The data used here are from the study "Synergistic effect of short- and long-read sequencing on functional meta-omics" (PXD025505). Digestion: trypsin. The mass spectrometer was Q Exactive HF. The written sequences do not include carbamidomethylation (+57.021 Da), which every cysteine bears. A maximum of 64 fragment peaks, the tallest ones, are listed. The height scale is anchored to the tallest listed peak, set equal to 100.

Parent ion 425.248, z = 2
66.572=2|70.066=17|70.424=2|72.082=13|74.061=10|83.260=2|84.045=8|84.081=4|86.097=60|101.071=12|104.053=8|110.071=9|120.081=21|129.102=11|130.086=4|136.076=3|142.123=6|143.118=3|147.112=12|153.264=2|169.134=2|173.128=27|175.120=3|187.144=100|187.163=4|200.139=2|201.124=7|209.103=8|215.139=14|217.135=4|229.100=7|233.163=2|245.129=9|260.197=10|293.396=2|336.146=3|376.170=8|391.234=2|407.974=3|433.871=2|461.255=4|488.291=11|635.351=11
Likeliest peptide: TIFPMIK
Estimated probability: 98%
PTMs: none
Chemical formula: C41H68N8O9S
Theoretical neutral mass: 848.4830 Da
Bonds covered: 5 of 6
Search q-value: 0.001
Measured neutral mass: 848.481 Da
Order taken from the database: T1-I2
Fragment annotation: 70.07 -> imm(P); 74.06 -> a1; 84.08 -> imm(K-17); 86.10 -> imm(L/I); 104.05 -> imm(M); 120.08 -> imm(F); 129.10 -> y1-18; 130.09 -> y1-17; 147.11 -> y1; 187.14 -> a2; 215.14 -> b2; 217.14 -> internal FP-28; 229.10 -> internal PM; 245.13 -> internal FP; 260.20 -> y2; 376.17 -> internal FPM; 391.23 -> y3; 488.29 -> y4; 635.35 -> y5